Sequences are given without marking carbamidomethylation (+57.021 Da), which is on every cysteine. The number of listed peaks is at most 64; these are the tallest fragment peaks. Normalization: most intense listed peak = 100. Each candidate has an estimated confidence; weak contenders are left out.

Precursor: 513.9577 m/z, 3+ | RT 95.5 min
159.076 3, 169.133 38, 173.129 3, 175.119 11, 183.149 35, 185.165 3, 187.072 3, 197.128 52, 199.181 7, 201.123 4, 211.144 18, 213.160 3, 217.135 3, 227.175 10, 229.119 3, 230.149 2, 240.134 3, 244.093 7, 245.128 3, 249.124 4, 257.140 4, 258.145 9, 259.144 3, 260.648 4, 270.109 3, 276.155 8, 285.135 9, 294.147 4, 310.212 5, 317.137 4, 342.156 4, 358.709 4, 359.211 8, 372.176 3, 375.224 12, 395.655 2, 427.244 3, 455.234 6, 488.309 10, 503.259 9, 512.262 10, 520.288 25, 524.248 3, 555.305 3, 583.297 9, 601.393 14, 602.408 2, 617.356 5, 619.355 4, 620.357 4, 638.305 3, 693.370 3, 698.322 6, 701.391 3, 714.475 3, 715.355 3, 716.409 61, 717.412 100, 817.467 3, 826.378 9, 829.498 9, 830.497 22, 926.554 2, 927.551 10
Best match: HFGIGADQILIVEK (confident, 99%)
Modified residues: none | Molecular formula: C71H114N18O20 | Matched intensity: 19% | Cleavages seen: 11 of 13 | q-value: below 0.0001 | Organism: Cupriavidus metallidurans | Precursor neutral mass: 1538.851 Da | Order not fixed by the main ion series: H1-F2, E13-K14
Fragment assignments:
* 276.155 = y2+
* 375.224 = y3+
* 488.309 = y4+
* 601.393 = y5+
* 714.475 = y6+
* 285.135 = b2+
* 342.156 = b3+
* 455.234 = b4+
* 512.262 = b5+
* 583.297 = b6+
* 698.322 = b7+
* 826.378 = b8+
* 258.145 = y2-H2O+
* 619.355 = y12-H2O++
* 257.140 = a2+
* 427.244 = a4+
* 555.305 = a6+
Probably mixed in: VPLPVPFTR, charge 2, m/z 513.31; its peaks: y1+ 175.119, b2+ 197.128, b3+ 310.212, y4+ 520.288, y6+ 716.409, y7+ 829.498

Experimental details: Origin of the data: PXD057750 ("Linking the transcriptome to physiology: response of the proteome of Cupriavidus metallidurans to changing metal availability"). This sample is of Cupriavidus metallidurans CH34 origin. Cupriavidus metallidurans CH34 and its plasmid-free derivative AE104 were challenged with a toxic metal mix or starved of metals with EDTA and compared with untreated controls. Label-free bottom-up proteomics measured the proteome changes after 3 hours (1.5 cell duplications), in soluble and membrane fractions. The sample: medium: Tris-buffered mineral salt medium with sodium gluconate. Proteins were cut into peptides with trypsin. The mass spectrometer used was Orbitrap Exploris 480, with HCD as the fragmentation method.